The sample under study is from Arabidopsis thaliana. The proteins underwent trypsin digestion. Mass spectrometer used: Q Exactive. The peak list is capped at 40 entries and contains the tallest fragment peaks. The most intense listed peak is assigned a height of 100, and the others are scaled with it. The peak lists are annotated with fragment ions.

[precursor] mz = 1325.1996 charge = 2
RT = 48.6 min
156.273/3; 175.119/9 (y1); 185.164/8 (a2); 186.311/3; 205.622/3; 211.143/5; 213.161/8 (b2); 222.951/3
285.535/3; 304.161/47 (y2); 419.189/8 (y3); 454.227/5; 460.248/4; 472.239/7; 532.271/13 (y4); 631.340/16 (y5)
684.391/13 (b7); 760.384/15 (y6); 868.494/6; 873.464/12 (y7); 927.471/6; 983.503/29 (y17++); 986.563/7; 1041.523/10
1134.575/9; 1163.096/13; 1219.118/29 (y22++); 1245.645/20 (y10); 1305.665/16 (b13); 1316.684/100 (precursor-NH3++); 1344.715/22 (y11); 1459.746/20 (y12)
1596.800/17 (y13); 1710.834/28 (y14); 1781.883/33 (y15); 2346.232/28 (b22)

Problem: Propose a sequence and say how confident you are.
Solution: VIIGSVDLAANHDVMQIIEVLDER
Assignment confidence: 99%